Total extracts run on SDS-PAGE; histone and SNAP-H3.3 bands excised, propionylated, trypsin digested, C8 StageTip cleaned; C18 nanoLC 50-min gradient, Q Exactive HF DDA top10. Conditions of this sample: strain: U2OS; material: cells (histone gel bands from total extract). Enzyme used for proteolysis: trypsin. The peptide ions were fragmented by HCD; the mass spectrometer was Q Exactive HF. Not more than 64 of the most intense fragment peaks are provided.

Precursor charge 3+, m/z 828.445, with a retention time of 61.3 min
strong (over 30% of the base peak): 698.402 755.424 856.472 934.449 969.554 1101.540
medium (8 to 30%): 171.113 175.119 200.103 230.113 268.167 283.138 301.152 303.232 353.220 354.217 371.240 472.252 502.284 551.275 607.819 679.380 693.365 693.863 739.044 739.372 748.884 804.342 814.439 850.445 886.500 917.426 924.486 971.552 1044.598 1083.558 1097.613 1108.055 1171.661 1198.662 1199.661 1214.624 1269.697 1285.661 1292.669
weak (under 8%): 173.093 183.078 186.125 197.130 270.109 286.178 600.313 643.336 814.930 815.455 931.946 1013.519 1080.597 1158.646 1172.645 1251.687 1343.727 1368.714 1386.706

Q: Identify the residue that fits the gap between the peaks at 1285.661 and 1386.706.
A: Gap of 101.045 observed, consistent with residue mass 101.048 for threonine (T).

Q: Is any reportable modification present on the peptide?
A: Reportable modification: yes; propionylation on K10.

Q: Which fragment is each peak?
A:
mz,ion
173.093,int(AT)
175.119,y(1)
186.125,b(2)
197.130,int(PV)
230.113,int(TQ)
268.167,int(LAT-18)
283.138,b(3)-18
286.178,int(LAT)
301.152,b(3)
354.217,y(3)-17
371.240,y(3)
502.284,y(4)
551.275,b(10)(2+)
607.819,b(11)(2+)
643.336,b(12)(2+)
693.863,b(13)(2+)
698.402,y(6)
748.884,b(14)-18(2+)
755.424,y(7)
804.342,b(8)
814.439,b(15)(2+)
856.472,y(8)
917.426,b(9)
969.554,y(9)
1080.597,y(10)-17
1097.613,y(10)
1101.540,b(10)
1198.662,y(11)
1199.661,y(11)+i
1214.624,b(11)
1251.687,y(12)-18
1269.697,y(12)
1285.661,b(12)
1368.714,b(13)-18
1386.706,b(13)

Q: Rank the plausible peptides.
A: KGDSSAEELK(+56.03)LATQLTGPVMPVR, probability 0.90

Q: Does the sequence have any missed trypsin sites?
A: Yes, 1: after K1.

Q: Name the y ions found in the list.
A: y1, y3, y4, y6, y7, y8, y9, y10, y11 and y12.